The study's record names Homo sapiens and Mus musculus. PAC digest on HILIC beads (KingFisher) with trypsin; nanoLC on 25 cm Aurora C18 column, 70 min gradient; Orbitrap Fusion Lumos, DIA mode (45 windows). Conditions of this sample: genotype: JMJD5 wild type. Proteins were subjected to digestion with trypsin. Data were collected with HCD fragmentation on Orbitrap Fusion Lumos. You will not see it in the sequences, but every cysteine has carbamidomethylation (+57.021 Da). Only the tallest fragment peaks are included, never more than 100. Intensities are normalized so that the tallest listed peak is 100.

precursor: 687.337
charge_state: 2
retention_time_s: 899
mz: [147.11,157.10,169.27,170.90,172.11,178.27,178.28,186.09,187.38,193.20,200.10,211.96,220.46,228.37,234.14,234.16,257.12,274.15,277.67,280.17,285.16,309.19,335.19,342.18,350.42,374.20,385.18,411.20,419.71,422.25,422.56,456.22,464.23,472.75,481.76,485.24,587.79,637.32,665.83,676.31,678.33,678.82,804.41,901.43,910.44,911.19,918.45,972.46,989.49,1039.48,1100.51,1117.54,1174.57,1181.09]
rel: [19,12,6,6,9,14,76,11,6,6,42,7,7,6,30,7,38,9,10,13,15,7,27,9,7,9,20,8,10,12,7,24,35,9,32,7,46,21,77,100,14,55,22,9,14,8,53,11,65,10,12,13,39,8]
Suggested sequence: [Carbamyl]-GVGQANKPDETSK [90%]
Formula: C55H92N18O23 | Theoretical neutral mass: 1372.6583 Da | Matched intensity: 67% | Bond coverage: 11 of 12 | Taxon: Homo sapiens | Neutral mass: 1372.659 Da
Peaks accounted for: 147.11 y1 | 157.10 internal VG | 172.11 a2 | 186.09 internal GQ | 200.10 b2 | 234.14 y2 | 257.12 b3 | 285.16 internal VGQ | 335.19 y3 | 385.18 b4 | 456.22 b5 | 464.23 y4 | 587.79 y11^2 | 637.32 y12^2 | 676.31 y6 | 678.33 precursor-H2O^2 | 678.82 precursor-NH3^2 | 804.41 y7 | 901.43 y8-NH3 | 910.44 b9 | 918.45 y8 | 972.46 y9-NH3 | 989.49 y9 | 1039.48 b10 | 1100.51 y10-NH3 | 1117.54 y10 | 1174.57 y11